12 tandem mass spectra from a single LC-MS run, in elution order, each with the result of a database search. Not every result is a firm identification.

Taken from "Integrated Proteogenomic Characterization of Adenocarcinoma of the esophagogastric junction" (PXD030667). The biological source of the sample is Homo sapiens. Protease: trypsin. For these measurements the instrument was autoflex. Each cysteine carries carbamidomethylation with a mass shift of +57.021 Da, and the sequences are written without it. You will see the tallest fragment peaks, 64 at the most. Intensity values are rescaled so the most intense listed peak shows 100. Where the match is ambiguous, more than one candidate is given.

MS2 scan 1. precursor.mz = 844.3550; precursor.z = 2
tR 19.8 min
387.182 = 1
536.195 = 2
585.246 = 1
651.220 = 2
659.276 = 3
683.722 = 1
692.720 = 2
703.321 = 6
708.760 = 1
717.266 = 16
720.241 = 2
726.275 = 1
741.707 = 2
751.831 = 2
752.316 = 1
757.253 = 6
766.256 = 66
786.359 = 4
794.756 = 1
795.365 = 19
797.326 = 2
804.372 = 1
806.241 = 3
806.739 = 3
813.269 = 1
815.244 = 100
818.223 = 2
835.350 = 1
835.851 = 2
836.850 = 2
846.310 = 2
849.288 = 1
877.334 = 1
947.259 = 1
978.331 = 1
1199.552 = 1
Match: PSS[Phospho]HGGGGPAAAEEEVR (0.60)
Observed mass: 1686.695 Da
Fragment annotation:
- 1199.55: y13
- 752.32: y15++ +S[Phospho]H
- 786.36: y7-NH3
- 703.32: y15-H3PO4++
- 795.37: precursor-H3PO4++
- 835.35: precursor-H2O++
- 835.85: precursor-NH3++

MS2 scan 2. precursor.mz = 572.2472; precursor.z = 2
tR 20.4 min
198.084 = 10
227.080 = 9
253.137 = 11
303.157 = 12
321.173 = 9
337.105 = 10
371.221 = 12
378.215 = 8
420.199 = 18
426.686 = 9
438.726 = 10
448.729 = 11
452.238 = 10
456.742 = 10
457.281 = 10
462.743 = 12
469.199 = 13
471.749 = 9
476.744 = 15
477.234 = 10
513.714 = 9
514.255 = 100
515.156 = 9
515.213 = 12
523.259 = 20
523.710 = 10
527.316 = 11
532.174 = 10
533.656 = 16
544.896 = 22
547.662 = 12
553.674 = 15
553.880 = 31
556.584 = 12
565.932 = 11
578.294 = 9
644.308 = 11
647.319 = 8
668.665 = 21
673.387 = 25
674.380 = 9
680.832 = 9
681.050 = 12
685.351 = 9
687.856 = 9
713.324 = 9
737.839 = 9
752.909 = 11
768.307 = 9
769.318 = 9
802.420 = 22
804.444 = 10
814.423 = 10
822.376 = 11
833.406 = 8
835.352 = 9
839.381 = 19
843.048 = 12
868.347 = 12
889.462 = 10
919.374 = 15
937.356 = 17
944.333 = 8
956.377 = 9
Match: S[Phospho]SSEAKPTSLG (0.40); else SS[Phospho]SEAKPTSLG (0.35)
The site of the modification is ambiguous.
Observed mass: 1142.480 Da
Fragment annotation under the best match:
- 673.39: y7
- 802.42: y8 +E
- 889.46: y9 +S
- 868.35: b8
- 937.36: b9-H2O
- 523.26: precursor-H3PO4++

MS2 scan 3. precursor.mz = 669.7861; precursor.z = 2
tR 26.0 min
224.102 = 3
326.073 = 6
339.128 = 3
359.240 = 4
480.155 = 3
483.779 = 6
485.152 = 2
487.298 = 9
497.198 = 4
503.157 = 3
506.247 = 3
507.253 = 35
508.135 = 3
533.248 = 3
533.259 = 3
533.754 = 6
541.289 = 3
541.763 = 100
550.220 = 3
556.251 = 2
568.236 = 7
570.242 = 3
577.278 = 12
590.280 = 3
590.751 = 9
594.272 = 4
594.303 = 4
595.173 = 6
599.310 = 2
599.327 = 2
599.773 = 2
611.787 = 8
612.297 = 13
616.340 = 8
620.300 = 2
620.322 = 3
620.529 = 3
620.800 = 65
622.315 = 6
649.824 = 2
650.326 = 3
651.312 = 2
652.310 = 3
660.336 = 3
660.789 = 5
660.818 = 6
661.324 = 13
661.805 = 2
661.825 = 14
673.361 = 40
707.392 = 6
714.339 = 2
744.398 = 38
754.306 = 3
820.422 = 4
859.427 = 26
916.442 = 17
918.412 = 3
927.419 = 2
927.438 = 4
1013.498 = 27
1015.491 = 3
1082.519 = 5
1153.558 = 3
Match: SAS[Phospho]PGDAGEQAIR (0.99)
Matched intensity: 72%
From protein: Vinculin (VCL, P18206)
Observed mass: 1337.558 Da
Fragment annotation:
- 359.24: y3 +AIR
- 487.30: y4 +Q
- 616.34: y5 +E
- 673.36: y6 +G
- 744.40: y7 +A
- 859.43: y8 +D
- 916.44: y9 +G
- 1013.50: y10 +P
- 507.25: y10++
- 590.75: y11++ +S[Phospho]
- 326.07: b3 +SAS[Phospho]
- 595.17: b6 +PGD
- 599.31: y5-NH3
- 1082.52: y11-H3PO4
- 541.76: y11-H3PO4++
- 1153.56: y12-H3PO4
- 577.28: y12-H3PO4++
- 497.20: b6-H3PO4
- 568.24: b7-H3PO4
- 754.31: b9-H3PO4
- 620.80: precursor-H3PO4++
- 660.79: precursor-H2O++

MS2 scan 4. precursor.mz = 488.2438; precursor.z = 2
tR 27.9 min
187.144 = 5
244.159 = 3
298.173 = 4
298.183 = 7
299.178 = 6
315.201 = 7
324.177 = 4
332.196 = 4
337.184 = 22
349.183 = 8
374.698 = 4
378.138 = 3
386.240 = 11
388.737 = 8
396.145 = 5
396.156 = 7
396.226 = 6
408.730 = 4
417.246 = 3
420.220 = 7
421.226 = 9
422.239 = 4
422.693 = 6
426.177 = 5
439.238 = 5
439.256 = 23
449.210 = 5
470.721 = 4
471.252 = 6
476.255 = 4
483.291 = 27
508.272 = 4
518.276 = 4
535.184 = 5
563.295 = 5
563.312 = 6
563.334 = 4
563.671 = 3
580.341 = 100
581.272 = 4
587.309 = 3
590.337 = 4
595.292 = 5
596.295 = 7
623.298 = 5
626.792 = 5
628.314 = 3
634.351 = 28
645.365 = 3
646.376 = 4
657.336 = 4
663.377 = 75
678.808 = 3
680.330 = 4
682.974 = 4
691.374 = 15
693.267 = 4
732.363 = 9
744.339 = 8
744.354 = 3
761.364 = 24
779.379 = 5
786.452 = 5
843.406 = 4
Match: TIT[Phospho]PPAAPK (0.99)
Matched intensity: 61%
From protein: PHD finger protein 21A (PHF21A, Q96BD5)
Observed mass: 974.473 Da
Fragment annotation:
- 315.20: y3 +APK
- 386.24: y4 +A
- 483.29: y5 +P
- 580.34: y6 +P
- 761.36: y7 +T[Phospho]
- 396.16: b3 +TIT[Phospho]
- 663.38: y7-H3PO4
- 744.34: y7-NH3
- 332.20: y7-H3PO4++
- 388.74: y8-H3PO4++
- 298.17: b3-H3PO4
- 378.14: b3-H2O
- 563.31: b6-H3PO4
- 634.35: b7-H3PO4
- 187.14: a2
- 439.26: precursor-H3PO4++
- 337.18: internal PPAA

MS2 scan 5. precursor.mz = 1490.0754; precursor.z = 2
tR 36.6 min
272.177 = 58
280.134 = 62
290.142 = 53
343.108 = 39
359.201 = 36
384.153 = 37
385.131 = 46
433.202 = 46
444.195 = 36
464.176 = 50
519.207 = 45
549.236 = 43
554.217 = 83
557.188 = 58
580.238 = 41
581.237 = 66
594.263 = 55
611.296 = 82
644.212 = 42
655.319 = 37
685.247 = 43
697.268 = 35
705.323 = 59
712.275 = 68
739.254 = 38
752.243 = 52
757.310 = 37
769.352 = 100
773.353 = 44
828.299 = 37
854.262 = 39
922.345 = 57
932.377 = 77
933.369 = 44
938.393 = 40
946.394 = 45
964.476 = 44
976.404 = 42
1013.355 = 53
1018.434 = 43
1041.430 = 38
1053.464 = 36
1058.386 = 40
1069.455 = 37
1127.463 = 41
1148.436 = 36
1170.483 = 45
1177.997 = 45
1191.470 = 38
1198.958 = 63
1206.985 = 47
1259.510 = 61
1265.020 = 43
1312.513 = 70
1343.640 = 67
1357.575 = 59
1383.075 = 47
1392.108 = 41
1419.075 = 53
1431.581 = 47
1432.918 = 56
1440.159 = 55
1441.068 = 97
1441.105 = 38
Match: TS[Phospho]PSDGAMANYESTEVMGDGESAHDSPR isolated at M+1 (0.25); else T[Phospho]SPSDGAMANYESTEVMGDGESAHDSPR isolated at M+1 (0.10); else TSPS[Phospho]DGAMANYESTEVMGDGESAHDSPR isolated at M+1 (0.10); else TSPSDGAMANYES[Phospho]TEVMGDGESAHDSPR isolated at M+1 (0.05)
The site of the modification is ambiguous.
Observed mass: 2978.136 Da (M+1 peak)
Fragment annotation under the best match:
- 359.20: y3 +SPR
- 769.35: y7
- 1127.46: y11
- 1357.58: y13 +VM
- 594.26: y5-NH3
- 938.39: y9-NH3

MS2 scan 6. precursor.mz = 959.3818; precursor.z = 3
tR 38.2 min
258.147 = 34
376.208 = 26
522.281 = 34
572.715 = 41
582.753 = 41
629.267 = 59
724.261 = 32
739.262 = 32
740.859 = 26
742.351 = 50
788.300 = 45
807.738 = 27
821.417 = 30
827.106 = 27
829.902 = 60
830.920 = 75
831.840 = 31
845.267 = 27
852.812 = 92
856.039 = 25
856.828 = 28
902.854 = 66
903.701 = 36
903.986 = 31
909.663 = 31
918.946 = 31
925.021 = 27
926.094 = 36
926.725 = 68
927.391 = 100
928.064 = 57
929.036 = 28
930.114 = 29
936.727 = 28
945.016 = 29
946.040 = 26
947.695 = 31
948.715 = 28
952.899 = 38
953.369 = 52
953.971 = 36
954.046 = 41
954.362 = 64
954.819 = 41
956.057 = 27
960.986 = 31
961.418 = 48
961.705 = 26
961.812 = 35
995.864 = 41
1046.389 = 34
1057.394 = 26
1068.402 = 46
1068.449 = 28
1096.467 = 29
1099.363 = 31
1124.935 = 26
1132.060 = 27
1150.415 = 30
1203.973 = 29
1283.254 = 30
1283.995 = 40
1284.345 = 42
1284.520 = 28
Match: AVQQHQHGY[Phospho]DSDEEVDSELGTWEH (0.30)
Observed mass: 2875.124 Da
Fragment annotation:
- 629.27: y5
- 742.35: y6 +L
- 995.86: y16++
- 788.30: b13++
- 852.81: b14++ +E
- 926.73: precursor-H3PO4+++

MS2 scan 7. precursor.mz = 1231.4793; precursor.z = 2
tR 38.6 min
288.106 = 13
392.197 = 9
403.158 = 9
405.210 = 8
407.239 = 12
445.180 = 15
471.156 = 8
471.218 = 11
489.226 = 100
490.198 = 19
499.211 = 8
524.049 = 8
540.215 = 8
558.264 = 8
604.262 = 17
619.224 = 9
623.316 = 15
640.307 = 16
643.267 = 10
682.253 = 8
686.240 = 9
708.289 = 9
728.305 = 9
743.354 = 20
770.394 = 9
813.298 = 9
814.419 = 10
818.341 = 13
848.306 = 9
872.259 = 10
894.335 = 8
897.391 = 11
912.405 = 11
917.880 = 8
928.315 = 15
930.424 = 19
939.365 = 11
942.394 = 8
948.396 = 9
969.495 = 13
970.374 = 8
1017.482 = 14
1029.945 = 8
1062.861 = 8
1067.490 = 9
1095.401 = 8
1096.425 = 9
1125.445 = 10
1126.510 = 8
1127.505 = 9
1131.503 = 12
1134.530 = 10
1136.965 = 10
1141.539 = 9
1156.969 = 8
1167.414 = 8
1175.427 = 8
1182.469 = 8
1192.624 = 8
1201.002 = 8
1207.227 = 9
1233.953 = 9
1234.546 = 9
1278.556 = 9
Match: CLESPTELS[Phospho]QSSDSEAGDPASQS (0.30); else CLESPTELSQSS[Phospho]DSEAGDPASQS (0.25); else CLESPTELSQS[Phospho]SDSEAGDPASQS (0.25); else CLESPTELSQSSDS[Phospho]EAGDPASQS (0.05)
The site of the modification is ambiguous.
From protein: Cytochrome b-245 chaperone 1 (CYBC1, Q9BQA9)
Observed mass: 2460.944 Da
Fragment annotation under the best match:
- 489.23: y5
- 604.26: y6 +D
- 948.40: y10
- 403.16: b3 +CLE
- 490.20: b4 +S
- 930.42: b8
- 471.22: y5-H2O
- 643.27: y7-H2O
- 912.41: b8-H2O
- 1127.51: b10-H3PO4

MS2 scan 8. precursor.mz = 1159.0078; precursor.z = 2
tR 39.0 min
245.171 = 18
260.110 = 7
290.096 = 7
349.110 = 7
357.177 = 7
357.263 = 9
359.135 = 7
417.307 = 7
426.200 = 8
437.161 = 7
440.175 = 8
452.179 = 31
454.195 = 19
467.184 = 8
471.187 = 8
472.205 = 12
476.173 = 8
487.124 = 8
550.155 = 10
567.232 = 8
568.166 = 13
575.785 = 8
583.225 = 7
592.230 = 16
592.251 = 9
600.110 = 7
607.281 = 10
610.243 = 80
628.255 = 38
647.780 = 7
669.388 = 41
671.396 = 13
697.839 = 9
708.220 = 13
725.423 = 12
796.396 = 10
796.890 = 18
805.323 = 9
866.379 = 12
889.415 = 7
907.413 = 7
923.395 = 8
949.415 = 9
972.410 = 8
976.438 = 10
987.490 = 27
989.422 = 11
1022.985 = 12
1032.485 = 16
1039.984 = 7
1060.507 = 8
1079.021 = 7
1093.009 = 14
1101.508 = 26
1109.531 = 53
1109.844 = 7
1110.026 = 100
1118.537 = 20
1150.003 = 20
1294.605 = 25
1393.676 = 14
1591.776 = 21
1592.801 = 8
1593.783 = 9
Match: S[Phospho]SPSEGTPTVGSYGCTPQSLPK (0.35); else SSPS[Phospho]EGTPTVGSYGCTPQSLPK (0.30); else SS[Phospho]PSEGTPTVGSYGCTPQSLPK (0.20)
The site of the modification is ambiguous.
From protein: La-related protein 1 (LARP1, Q6PKG0)
Observed mass: 2316.001 Da
Fragment annotation under the best match:
- 669.39: y6
- 987.49: y9 +GCT
- 1294.61: y12 +GSY
- 1393.68: y13 +V
- 1591.78: y15 +PT
- 796.40: y15++
- 568.17: b5
- 1022.99: y20-H2O++
- 550.16: b5-H2O
- 628.26: b7-H3PO4
- 708.22: b7-H2O
- 1110.03: precursor-H3PO4++
- 1150.00: precursor-H2O++
- 357.18: internal GTPT
- 359.14: internal CTP
- 472.21: internal PSEGT
- 796.89: y15++ iso1

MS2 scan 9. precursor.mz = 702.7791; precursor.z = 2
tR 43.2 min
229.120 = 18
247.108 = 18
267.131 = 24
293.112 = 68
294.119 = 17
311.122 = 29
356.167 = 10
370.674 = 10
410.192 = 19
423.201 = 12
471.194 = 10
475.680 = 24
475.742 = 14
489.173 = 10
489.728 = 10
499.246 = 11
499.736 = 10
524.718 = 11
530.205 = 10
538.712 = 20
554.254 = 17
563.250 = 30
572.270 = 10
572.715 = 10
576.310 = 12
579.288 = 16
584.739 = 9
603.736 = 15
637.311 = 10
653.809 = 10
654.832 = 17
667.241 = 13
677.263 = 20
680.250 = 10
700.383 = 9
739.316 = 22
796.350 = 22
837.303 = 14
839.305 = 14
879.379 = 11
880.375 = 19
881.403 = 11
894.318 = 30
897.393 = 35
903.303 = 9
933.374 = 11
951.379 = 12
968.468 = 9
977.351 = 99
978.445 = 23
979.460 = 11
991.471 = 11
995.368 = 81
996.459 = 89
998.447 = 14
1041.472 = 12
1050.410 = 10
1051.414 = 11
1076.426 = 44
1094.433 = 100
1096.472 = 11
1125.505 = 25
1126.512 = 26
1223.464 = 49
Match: KAYS[Phospho]FCGTVEY (0.99)
Matched intensity: 64%
Observed mass: 1403.544 Da
Fragment annotation:
- 311.12: y2 +EY
- 410.19: y3 +V
- 530.21: b4
- 677.26: b5 +F
- 837.30: b6 +C
- 894.32: b7 +G
- 995.37: b8 +T
- 1094.43: b9 +V
- 1223.46: b10 +E
- 293.11: y2-H2O
- 579.29: b5-H3PO4
- 739.32: b6-H3PO4
- 796.35: b7-H3PO4
- 897.39: b8-H3PO4
- 977.35: b8-H2O
- 489.17: b8-H2O++
- 996.46: b9-H3PO4
- 1076.43: b9-H2O
- 538.71: b9-H2O++
- 1125.51: b10-H3PO4
- 563.25: b10-H3PO4++
- 603.74: b10-NH3++
- 229.12: internal VE
- 1126.51: b10-H3PO4 iso1

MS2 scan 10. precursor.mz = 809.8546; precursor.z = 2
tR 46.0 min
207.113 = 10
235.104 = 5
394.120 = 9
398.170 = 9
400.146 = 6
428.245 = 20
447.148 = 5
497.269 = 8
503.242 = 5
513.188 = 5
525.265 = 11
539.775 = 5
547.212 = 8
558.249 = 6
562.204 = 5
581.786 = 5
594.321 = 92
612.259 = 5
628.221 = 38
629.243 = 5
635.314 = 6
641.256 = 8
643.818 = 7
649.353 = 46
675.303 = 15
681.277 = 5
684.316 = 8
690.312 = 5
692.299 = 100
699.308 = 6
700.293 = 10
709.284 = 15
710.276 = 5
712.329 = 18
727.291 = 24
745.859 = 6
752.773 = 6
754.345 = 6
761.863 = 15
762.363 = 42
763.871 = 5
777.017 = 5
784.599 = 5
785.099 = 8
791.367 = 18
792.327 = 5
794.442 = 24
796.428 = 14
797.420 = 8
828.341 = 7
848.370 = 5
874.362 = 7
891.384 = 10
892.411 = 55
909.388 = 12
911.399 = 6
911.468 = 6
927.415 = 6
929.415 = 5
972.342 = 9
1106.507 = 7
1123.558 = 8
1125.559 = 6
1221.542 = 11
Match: SFYDDVTVPS[Phospho]PPSK (0.95)
Matched intensity: 56%
From protein: RNA N(6)-adenosine-methyltransferase METTL16 (METTL16, Q86W50)
Observed mass: 1617.695 Da
Fragment annotation:
- 428.25: y4
- 692.30: y6 +PS[Phospho]
- 791.37: y7 +V
- 892.41: y8 +T
- 1106.51: y10 +DV
- 1221.54: y11 +D
- 235.10: b2 +SF
- 398.17: b3 +Y
- 513.19: b4 +D
- 628.22: b5 +D
- 727.29: b6 +V
- 828.34: b7 +T
- 927.42: b8 +V
- 497.27: y5-H3PO4
- 594.32: y6-H3PO4
- 794.44: y8-H3PO4
- 1123.56: y11-H3PO4
- 643.82: y12-H3PO4++
- 709.28: b6-H2O
- 909.39: b8-H2O
- 207.11: a2
- 394.12: internal YDD

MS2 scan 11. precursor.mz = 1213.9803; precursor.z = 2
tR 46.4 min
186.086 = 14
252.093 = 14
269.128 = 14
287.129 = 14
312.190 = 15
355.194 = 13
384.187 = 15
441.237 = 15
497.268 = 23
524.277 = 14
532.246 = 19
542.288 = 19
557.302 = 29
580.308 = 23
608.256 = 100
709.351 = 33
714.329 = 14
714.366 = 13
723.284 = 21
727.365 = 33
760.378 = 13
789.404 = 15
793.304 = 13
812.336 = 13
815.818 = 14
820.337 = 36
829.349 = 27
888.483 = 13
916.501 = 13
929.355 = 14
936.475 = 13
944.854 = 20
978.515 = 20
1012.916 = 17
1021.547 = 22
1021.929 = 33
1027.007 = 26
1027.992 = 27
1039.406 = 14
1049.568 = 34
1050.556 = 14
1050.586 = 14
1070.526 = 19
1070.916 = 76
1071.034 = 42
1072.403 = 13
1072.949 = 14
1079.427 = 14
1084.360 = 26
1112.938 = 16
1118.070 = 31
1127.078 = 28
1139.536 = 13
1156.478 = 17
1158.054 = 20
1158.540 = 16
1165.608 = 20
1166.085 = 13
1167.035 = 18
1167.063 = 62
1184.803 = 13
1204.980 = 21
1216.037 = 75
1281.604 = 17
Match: GQTPLTEGSEDLDGHS[Phospho]DPEESF (0.80); else GQTPLTEGS[Phospho]EDLDGHSDPEESF (0.05)
The site of the modification is ambiguous.
From protein: Reticulophagy regulator 3 (RETREG3, Q86VR2)
Observed mass: 2425.946 Da
Fragment annotation under the best match:
- 608.26: y5
- 723.28: y6 +D
- 1084.36: y9 +GHS[Phospho]
- 1070.92: y19++
- 186.09: b2 +GQ
- 287.13: b3 +T
- 384.19: b4 +P
- 497.27: b5 +L
- 727.37: b7 +TE
- 929.36: y8-H3PO4
- 1021.93: y19-H3PO4++
- 269.13: b3-H2O
- 580.31: b6-H2O
- 709.35: b7-H2O
- 1079.43: b20-NH3++
- 1204.98: precursor-H2O++
- 312.19: internal TPL
- 441.24: internal PLTE

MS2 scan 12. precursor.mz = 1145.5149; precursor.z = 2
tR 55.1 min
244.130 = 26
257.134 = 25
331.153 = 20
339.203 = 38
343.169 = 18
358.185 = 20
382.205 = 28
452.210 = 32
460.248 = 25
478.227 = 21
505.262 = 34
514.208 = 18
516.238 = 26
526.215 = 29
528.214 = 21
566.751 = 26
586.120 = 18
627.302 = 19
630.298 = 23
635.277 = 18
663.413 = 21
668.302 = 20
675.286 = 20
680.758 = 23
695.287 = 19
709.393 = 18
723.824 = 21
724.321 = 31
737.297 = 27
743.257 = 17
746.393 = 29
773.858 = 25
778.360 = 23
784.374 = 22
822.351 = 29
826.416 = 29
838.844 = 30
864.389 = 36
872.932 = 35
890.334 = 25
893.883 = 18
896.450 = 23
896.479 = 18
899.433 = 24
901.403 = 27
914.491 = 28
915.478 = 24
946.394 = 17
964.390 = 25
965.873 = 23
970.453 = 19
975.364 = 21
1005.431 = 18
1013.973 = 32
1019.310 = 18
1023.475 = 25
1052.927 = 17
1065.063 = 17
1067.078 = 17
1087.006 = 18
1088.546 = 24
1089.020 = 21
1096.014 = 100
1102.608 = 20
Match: VSAGN[Deamidated]GGS[Phospho]SLSYTNPAVAATSANL (0.25); else VSAGNGGS[Phospho]SLSYTN[Deamidated]PAVAATSANL (0.15); else VSAGNGGSSLS[Phospho]YTNPAVAATSANL isolated at M+1 (0.10)
Observed mass: 2289.015 Da
Fragment annotation under the best match:
- 505.26: y5
- 746.39: y8 +VAA
- 914.49: y10 +PA
- 630.30: y7-NH3
- 896.48: y10-H2O